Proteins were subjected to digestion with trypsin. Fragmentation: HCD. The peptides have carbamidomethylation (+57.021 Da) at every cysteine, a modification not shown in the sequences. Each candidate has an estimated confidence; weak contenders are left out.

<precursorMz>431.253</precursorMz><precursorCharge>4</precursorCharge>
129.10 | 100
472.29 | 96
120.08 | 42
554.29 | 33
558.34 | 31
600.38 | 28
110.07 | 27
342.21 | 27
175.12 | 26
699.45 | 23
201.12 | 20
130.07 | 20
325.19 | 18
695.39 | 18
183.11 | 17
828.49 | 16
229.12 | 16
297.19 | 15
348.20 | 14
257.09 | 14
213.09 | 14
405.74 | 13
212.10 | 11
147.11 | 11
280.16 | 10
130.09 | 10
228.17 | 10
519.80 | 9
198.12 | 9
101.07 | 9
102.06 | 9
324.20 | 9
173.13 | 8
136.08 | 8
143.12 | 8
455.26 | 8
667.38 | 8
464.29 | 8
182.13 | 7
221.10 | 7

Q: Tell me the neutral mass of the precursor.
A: 1720.983 Da, which is the difference m/z − 1.00728 multiplied by 4.

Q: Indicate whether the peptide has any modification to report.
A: No modifications to list.

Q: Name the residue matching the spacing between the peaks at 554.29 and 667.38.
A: The peaks are 113.09 apart, matching leucine or isoleucine (L/I) with residue mass 113.08.

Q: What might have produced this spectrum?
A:
1. KVNPDLQVEVKPSIR - 99%

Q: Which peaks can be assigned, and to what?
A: imm Q = 101.07 | imm E = 102.06 | internal-SI-CO = 173.13 | y1 = 175.12 | internal-SI-H2O = 183.11 | internal-SI = 201.12 | internal-NP = 212.10 | internal-PD = 213.09 | b2 = 228.17 | internal-DL = 229.12 | b3-H2O = 324.20 | b3-NH3 = 325.19 | b3 = 342.21 | y7-H2O^2+ = 405.74 | y4-NH3 = 455.26 | y8^2+ = 464.29 | y4 = 472.29 | y9-NH3^2+ = 519.80 | b5 = 554.29 | y5 = 600.38 | b6 = 667.38 | y6 = 699.45 | y7 = 828.49